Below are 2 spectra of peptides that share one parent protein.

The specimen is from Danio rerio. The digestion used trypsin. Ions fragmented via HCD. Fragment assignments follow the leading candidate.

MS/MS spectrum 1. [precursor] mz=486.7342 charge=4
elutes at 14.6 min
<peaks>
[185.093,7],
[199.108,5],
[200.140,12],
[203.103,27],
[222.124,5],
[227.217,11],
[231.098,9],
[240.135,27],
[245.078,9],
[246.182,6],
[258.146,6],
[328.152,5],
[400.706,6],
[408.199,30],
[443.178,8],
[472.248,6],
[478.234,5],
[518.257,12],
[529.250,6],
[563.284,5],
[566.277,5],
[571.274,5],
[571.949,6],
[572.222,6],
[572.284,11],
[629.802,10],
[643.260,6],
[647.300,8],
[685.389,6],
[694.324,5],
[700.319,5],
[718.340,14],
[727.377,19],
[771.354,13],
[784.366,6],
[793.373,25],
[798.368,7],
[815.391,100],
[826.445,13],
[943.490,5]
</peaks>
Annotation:
* 518.26 = y4+
* 647.30 = y5+
* 718.34 = y6+
* 815.39 = y7+
* 408.20 = y7++
* 943.49 = y8+
* 472.25 = y8++
* 572.28 = y10++
* 629.80 = y11++
* 694.32 = y12++
* 793.37 = y14++
* 529.25 = y14+++
* 571.95 = y15+++
* 231.10 = b2+
* 258.15 = y2-H2O+
* 798.37 = y7-NH3+
* 563.28 = y10-H2O++
* 784.37 = y14-H2O++
* 203.10 = a2+
* 199.11 = internal PT
* 200.14 = internal AK
* 245.08 = internal ED
* 328.15 = internal PTE
* 443.18 = internal PTED
* 572.22 = internal PTEDE
* 643.26 = internal PTEDEA
Match: TEKPTEDEAKPAENQEK - confident

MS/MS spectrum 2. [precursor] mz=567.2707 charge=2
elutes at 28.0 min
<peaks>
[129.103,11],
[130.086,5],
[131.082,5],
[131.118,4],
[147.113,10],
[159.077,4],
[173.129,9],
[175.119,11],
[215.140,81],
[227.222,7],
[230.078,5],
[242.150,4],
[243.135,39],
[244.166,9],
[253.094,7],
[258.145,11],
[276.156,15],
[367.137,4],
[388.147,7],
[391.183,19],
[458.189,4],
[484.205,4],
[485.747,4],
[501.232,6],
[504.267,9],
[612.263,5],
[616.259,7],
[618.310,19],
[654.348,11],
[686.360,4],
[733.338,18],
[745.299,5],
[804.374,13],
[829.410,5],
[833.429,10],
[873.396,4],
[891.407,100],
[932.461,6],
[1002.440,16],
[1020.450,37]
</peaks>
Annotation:
* 147.11 = y1+
* 276.16 = y2+
* 391.18 = y3+
* 504.27 = y4+
* 618.31 = y5+
* 733.34 = y6+
* 804.37 = y7+
* 891.41 = y8+
* 1020.45 = y9+
* 243.14 = b2+
* 129.10 = y1-H2O+
* 130.09 = y1-NH3+
* 258.15 = y2-H2O+
* 873.40 = y8-H2O+
* 1002.44 = y9-H2O+
* 612.26 = b6-H2O+
* 215.14 = a2+
* 131.08 = internal SA-CO
* 159.08 = internal SA
* 230.08 = internal DN
* 388.15 = internal SADN
* 458.19 = internal DNLD
Match: IESADNLDEK - confident

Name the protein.
Nuclear autoantigenic sperm protein (nasp, F1QNE0).

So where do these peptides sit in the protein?
IESADNLDEK (120-129), TEKPTEDEAKPAENQEK (186-202).

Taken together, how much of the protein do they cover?
Coverage = 27/622 residues = 4%.